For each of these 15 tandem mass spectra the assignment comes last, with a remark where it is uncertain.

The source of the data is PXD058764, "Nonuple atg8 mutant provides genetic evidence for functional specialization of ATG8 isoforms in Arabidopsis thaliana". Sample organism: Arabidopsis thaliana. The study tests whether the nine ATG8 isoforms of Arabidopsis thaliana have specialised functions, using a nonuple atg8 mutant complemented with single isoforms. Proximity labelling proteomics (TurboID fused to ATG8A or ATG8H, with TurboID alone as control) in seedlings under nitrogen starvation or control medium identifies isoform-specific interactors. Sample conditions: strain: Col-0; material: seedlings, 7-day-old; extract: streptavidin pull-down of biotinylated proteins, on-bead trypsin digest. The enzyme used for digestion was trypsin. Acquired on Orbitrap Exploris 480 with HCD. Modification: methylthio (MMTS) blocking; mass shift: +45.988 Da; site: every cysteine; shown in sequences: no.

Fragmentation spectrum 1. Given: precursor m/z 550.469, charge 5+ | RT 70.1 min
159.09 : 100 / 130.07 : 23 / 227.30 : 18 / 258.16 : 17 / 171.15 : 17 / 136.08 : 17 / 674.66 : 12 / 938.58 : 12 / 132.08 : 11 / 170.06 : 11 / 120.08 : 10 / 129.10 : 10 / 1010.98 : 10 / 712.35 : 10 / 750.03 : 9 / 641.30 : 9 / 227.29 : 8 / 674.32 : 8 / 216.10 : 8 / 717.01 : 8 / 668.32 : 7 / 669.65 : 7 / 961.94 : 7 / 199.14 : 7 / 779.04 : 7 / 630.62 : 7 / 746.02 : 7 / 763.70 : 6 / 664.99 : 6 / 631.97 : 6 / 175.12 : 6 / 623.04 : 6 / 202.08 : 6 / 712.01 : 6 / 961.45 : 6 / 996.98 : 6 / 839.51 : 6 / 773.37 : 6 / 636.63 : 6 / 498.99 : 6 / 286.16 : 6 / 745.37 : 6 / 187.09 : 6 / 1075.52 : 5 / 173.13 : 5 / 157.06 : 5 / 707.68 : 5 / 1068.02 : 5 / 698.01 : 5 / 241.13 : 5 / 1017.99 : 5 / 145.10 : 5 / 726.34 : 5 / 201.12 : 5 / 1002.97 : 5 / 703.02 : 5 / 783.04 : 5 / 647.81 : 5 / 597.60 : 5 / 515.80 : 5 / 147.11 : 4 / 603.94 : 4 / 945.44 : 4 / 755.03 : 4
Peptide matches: none found

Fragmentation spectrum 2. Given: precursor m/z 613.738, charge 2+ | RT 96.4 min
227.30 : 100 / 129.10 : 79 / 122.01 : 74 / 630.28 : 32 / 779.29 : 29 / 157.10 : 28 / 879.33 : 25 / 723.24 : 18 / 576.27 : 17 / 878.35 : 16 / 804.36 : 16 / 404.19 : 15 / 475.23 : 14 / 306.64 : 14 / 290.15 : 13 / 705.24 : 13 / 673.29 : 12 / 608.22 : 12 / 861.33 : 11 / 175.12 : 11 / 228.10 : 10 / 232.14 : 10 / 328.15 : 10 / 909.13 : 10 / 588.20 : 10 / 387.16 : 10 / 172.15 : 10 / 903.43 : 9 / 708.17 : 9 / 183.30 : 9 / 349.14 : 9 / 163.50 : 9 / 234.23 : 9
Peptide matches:
1) CSWGNTGGQDR (75%)
What each peak is: 175.12 y1; 290.15 y2; 475.23 y4; 804.36 y8; 122.01 a1

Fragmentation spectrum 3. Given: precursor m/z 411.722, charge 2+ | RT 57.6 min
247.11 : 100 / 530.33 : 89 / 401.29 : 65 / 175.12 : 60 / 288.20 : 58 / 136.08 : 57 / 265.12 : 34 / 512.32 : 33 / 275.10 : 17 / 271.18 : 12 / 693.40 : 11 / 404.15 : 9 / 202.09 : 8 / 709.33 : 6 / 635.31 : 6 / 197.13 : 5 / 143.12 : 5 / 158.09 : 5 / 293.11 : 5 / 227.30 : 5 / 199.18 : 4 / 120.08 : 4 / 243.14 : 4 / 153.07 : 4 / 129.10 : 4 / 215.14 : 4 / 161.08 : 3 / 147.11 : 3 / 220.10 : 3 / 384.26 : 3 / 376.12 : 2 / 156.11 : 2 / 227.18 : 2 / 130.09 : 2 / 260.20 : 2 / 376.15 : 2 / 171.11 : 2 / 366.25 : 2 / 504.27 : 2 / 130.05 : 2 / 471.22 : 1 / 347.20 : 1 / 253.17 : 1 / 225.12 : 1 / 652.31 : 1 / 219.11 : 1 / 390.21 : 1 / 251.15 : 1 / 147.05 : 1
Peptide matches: not identified

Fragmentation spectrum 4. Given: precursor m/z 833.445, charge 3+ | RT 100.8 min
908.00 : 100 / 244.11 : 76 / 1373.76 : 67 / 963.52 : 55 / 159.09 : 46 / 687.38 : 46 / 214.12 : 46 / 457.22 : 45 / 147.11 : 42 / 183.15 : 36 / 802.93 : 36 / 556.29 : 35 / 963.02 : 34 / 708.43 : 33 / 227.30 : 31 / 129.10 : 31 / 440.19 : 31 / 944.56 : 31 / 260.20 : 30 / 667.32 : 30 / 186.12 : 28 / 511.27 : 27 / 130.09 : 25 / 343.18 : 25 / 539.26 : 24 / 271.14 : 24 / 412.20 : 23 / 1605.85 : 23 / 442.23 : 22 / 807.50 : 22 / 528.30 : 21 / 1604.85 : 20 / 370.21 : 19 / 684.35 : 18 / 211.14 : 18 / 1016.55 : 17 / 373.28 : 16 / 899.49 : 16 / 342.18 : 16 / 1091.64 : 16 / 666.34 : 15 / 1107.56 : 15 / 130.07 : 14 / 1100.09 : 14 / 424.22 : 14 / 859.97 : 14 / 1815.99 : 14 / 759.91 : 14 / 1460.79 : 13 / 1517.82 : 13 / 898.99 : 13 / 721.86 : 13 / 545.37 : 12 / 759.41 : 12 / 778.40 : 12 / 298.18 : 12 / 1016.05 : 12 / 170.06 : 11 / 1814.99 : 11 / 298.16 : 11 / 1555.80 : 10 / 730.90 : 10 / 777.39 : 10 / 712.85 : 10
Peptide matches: no reliable match

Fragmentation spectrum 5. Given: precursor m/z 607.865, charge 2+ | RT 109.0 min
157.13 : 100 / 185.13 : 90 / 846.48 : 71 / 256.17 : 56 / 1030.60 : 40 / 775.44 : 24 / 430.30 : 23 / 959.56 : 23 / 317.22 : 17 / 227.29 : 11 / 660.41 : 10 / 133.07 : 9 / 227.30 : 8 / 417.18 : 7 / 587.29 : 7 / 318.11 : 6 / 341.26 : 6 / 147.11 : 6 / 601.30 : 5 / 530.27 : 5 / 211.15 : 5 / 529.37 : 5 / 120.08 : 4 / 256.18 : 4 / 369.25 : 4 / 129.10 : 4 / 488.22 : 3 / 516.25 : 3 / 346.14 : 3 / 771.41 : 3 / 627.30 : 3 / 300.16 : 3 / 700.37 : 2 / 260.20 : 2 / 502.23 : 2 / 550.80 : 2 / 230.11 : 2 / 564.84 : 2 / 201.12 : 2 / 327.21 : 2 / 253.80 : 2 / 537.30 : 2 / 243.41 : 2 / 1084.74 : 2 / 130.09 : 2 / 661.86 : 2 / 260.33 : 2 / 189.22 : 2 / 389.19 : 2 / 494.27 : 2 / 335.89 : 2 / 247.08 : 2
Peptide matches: no peptide assigned

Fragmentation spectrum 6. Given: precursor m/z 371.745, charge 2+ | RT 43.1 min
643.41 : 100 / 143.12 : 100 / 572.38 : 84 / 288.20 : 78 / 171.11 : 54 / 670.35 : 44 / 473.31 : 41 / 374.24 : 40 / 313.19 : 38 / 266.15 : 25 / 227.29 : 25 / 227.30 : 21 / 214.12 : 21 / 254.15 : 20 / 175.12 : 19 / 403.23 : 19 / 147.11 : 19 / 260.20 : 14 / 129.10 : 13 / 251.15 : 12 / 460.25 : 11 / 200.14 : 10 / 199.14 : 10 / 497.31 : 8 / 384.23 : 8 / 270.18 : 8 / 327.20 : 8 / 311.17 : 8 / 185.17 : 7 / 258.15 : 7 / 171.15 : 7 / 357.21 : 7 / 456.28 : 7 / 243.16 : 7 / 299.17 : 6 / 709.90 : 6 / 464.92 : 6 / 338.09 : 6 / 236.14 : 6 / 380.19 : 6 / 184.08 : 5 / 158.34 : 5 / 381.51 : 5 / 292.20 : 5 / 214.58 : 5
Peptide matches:
1) VAVVNLK (95%)
Cleavages seen: 6 of 6 | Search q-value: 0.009
What each peak is: 147.11 y1; 260.20 y2; 374.24 y3; 473.31 y4; 572.38 y5; 643.41 y6; 171.11 b2; 270.18 b3; 129.10 y1-H2O; 357.21 y3-NH3; 456.28 y4-NH3; 143.12 a2; 171.15 VV-CO internal; 199.14 VV internal; 214.12 VN internal; 313.19 VVN internal; 327.20 VNL internal; 384.23 AVVN internal

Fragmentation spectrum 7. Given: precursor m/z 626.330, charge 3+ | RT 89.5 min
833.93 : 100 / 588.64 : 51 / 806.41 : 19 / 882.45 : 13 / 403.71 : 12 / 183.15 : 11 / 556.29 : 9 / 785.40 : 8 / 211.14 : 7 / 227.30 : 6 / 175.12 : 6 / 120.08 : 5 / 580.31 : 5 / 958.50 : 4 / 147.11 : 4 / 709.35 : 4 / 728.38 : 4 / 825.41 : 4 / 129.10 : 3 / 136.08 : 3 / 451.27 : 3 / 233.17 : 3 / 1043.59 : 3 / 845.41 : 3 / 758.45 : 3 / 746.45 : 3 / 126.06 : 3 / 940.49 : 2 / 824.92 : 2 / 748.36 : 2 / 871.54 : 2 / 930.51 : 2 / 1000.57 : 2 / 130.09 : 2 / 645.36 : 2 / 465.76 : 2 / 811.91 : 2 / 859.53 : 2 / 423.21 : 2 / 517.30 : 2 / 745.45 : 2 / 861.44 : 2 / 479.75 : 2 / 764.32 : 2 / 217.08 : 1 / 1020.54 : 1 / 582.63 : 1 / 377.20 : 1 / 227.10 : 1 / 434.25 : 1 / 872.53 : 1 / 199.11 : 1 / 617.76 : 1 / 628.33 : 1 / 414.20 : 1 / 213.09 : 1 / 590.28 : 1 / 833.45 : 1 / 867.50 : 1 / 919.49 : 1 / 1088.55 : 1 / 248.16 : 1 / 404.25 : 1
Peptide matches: no reliable match

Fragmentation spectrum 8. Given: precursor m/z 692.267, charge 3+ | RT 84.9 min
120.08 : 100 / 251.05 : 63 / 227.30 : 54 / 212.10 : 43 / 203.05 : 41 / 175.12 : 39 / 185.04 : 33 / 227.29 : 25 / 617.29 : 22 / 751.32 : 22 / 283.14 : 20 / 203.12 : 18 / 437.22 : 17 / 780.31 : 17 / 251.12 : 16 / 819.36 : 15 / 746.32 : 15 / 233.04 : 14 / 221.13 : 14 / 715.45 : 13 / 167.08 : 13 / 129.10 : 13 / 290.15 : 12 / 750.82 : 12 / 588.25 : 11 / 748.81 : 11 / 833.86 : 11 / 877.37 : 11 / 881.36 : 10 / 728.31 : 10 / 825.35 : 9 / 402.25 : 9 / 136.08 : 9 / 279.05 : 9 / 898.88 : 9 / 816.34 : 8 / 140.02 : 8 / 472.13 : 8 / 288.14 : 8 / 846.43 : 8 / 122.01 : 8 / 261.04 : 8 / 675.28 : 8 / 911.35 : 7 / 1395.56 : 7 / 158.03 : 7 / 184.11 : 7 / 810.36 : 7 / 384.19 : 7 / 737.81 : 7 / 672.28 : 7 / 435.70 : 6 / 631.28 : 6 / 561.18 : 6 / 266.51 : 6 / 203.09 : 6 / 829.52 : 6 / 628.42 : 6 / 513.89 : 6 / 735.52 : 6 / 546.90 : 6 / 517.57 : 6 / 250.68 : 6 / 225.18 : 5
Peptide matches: no reliable match

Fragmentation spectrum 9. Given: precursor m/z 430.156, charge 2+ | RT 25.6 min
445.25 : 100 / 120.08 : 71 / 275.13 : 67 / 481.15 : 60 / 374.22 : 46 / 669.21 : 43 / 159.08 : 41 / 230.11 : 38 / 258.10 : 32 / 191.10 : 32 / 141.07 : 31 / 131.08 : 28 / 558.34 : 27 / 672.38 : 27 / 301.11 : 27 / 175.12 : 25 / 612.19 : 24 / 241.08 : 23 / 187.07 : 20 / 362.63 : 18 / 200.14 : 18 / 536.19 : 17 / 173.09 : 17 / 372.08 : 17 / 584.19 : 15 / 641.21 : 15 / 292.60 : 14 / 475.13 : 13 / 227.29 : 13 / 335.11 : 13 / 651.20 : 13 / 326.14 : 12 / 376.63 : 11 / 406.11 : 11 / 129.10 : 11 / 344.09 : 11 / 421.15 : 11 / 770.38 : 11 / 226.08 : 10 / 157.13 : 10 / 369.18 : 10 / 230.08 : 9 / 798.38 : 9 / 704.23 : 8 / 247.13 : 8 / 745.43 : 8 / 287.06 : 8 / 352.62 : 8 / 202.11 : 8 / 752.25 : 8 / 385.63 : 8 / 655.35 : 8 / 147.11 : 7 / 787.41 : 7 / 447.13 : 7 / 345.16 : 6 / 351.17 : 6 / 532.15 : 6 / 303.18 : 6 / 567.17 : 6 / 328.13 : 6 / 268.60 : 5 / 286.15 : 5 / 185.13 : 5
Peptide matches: no peptide assigned

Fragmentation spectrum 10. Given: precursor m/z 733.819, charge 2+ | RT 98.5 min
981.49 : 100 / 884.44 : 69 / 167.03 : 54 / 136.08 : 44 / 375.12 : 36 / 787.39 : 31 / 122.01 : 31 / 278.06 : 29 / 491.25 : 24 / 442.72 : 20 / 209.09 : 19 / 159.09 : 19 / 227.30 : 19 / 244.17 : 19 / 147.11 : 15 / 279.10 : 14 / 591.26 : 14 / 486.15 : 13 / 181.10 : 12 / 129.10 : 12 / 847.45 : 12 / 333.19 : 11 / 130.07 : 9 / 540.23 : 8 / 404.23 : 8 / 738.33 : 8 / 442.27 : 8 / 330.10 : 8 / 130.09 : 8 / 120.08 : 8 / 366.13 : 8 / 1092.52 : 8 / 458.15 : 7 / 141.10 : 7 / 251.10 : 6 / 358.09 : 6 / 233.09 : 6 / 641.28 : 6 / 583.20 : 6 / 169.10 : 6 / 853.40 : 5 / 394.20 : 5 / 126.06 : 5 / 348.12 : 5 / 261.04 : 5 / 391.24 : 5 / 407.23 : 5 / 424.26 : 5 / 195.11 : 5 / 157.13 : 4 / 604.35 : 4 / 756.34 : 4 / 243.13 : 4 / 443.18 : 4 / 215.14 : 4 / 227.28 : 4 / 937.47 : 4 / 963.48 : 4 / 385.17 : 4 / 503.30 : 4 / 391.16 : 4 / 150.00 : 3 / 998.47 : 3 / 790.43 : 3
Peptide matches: no reliable match

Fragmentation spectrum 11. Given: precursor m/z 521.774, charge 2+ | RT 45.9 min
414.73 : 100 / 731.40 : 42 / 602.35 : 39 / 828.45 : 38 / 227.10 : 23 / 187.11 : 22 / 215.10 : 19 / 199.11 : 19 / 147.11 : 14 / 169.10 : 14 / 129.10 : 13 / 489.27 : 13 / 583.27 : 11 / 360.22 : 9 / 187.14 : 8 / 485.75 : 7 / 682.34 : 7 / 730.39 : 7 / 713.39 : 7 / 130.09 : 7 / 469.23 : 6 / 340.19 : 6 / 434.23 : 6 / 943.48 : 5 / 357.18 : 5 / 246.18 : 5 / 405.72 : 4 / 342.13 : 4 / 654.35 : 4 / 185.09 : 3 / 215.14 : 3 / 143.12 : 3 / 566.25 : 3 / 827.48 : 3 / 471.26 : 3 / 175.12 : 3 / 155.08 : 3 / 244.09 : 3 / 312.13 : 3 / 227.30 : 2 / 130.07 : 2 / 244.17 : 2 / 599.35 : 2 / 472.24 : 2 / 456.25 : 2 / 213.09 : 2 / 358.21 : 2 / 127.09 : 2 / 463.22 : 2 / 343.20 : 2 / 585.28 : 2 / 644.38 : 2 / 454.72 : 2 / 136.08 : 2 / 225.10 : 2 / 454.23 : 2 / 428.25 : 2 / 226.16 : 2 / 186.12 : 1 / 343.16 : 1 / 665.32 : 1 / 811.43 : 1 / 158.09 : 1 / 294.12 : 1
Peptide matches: no peptide assigned

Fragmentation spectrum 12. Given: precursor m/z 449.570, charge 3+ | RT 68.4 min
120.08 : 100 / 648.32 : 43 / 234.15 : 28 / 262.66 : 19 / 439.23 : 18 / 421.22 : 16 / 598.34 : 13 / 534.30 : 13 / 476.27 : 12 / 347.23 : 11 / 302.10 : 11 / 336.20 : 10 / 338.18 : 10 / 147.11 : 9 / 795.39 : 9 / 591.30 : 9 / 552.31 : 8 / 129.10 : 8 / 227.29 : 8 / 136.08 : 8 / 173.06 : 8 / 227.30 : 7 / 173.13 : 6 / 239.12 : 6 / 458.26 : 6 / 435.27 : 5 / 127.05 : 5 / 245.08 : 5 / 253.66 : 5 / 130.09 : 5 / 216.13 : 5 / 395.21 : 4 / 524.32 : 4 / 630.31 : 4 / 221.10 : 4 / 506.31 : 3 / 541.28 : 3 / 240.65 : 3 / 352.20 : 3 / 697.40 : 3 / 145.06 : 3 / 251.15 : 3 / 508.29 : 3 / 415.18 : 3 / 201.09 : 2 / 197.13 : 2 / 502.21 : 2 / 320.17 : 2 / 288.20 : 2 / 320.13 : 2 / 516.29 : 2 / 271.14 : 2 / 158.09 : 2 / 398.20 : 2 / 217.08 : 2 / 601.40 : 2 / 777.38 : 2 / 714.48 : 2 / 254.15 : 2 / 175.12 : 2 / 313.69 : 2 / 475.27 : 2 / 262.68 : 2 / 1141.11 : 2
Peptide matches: no confident match

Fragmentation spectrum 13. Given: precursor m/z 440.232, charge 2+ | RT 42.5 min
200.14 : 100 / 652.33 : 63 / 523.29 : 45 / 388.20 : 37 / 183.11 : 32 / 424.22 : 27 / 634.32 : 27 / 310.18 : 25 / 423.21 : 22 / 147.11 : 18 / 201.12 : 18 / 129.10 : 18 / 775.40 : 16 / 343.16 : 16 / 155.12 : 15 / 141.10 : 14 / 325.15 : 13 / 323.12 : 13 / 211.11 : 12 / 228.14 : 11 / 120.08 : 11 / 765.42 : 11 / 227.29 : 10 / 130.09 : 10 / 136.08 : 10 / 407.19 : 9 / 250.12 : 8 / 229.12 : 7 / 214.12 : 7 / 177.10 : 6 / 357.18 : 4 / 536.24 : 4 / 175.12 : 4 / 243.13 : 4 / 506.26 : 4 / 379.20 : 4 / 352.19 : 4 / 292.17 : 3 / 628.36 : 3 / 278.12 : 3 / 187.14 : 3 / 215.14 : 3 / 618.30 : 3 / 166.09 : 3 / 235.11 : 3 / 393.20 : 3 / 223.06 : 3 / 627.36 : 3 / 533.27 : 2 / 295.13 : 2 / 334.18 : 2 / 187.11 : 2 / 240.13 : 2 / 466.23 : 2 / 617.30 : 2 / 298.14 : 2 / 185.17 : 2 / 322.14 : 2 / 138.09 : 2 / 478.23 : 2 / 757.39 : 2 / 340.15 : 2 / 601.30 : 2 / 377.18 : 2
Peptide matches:
1) NLEVNYK (95%)
Cleavages seen: 6 of 6 | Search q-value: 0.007
What each peak is: 147.11 y1; 310.18 y2; 424.22 y3; 523.29 y4; 652.33 y5; 765.42 y6; 228.14 b2; 357.18 b3; 129.10 y1-H2O; 130.09 y1-NH3; 292.17 y2-H2O; 407.19 y3-NH3; 506.26 y4-NH3; 634.32 y5-H2O; 211.11 b2-NH3; 340.15 b3-NH3; 200.14 a2; 201.12 EV-CO internal; 214.12 VN internal; 215.14 LE-CO internal; 229.12 EV internal; 243.13 LE internal; 250.12 NY-CO internal; 278.12 NY internal; 325.15 EVN-H2O internal; 343.16 EVN internal; 377.18 VNY internal; 136.08 imm Y

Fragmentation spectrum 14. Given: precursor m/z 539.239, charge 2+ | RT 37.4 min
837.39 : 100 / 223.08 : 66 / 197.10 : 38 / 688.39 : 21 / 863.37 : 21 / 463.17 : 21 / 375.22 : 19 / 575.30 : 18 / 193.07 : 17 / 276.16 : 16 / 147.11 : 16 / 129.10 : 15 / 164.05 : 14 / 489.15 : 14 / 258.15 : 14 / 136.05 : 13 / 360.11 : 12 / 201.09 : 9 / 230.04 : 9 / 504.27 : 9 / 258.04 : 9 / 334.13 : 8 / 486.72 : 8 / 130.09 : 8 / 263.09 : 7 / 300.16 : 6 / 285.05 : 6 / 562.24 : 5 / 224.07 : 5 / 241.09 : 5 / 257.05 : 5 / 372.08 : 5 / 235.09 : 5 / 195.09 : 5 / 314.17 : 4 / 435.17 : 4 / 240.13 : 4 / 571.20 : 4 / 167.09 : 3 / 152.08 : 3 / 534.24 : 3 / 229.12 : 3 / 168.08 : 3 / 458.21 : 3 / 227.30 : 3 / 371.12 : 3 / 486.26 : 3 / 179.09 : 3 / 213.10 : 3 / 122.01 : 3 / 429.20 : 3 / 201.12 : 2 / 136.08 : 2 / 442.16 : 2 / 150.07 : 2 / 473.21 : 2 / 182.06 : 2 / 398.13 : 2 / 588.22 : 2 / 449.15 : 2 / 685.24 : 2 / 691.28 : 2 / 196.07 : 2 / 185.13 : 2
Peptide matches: unassigned

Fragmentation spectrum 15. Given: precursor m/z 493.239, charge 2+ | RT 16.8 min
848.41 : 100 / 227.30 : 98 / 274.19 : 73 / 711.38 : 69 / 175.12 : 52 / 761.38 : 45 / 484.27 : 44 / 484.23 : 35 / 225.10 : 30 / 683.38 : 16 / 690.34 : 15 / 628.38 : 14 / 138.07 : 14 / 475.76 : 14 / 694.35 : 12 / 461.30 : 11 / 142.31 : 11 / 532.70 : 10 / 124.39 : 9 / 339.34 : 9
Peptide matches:
1) HSATSPTER (90%)
Cleavages seen: 4 of 8 | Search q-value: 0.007
What each peak is: 175.12 y1; 690.34 y6; 761.38 y7; 848.41 y8; 225.10 b2; 484.23 parent-H2O²⁺